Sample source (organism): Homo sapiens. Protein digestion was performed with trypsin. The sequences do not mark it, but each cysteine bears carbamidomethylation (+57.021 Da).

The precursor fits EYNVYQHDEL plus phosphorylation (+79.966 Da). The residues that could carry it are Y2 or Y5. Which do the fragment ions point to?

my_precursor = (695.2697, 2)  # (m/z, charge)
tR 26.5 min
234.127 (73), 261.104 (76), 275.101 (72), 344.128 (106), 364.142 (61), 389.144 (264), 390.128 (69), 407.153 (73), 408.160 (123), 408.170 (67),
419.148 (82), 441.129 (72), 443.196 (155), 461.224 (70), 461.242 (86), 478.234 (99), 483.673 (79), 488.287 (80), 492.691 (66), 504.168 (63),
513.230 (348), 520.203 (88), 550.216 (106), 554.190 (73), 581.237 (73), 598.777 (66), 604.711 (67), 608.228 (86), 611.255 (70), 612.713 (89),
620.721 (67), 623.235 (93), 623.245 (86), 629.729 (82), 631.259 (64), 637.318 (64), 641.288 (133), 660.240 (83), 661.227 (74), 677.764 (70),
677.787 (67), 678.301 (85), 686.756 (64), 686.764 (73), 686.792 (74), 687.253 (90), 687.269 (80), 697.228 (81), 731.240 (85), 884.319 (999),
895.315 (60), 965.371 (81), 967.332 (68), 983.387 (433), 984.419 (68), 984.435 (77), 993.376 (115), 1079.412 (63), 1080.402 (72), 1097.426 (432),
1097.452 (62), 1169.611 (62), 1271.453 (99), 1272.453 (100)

The peptide is EYNVY[Phospho]QHDEL; the site is Y5. Looking at y6 at 884.319, y7 at 983.387 and y8 at 1097.426, the match is with Y5, not with Y2.

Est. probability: 99%
Annotated peaks: 513.230 (y4), 641.288 (y5), 884.319 (y6), 983.387 (y7), 1097.426 (y8), 407.153 (b3), 629.729 (b9^2+), 965.371 (y7-H2O), 1079.412 (y8-H2O), 1080.402 (y8-NH3), 275.101 (b2-H2O), 389.144 (b3-H2O), 390.128 (b3-NH3), 731.240 (b5-H2O), 620.721 (b9-H2O^2+), 686.756 (precursor-NH3^2+), 687.253 (precursor-NH3^2+ M+1)